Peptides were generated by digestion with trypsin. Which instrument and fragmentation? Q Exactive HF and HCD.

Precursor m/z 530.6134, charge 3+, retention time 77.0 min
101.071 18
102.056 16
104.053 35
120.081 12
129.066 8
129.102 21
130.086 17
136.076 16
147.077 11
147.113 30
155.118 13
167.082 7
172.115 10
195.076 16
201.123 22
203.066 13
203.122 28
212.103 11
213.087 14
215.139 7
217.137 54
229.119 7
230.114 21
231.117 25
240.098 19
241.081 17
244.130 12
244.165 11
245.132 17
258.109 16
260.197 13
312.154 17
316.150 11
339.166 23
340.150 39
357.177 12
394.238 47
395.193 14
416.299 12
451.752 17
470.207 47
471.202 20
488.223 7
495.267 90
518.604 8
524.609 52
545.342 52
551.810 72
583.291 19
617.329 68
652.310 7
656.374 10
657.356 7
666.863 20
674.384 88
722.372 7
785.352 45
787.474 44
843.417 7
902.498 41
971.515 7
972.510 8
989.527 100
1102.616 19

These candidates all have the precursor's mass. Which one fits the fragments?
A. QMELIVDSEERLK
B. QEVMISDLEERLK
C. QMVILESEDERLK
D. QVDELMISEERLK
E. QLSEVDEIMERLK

Answer: B
Compare the matched b and y ions: 6 for A, 18 for B, 5 for C, 6 for D and 5 for E.

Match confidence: 99%
Marked peaks: 989.527 = y8, 495.267 = y8²⁺, 674.384 = y5, 551.810 = y9²⁺, 617.329 = y10²⁺, 217.137 = internal-MI-CO, 524.609 = prec-H2O³⁺, 545.342 = y4, 470.207 = b4-H2O, 394.238 = y6²⁺, 785.352 = b7-H2O, 787.474 = y6, 902.498 = y7, 340.150 = b3-NH3, 104.053 = imm(M), 147.113 = y1, 203.122 = internal-VM-CO, 231.117 = internal-VM, 339.166 = b3-H2O, 201.123 = internal-IS, 129.102 = y1-H2O, 230.114 = a2, 666.863 = y11²⁺, 583.291 = b5-H2O, 240.098 = b2-H2O, 1102.616 = y9, 101.071 = a1, 245.132 = internal-MI, 241.081 = b2-NH3, 130.086 = y1-NH3, 451.752 = y7²⁺, 258.109 = b2, 102.056 = imm(E), 203.066 = internal-SD, 260.197 = y2, 357.177 = b3, 416.299 = y3, 316.150 = internal-ISD, 656.374 = y5-H2O, 972.510 = y8-H2O isotope, 229.119 = internal-EV, 657.356 = y5-NH3, 971.515 = y8-H2O, 488.223 = b4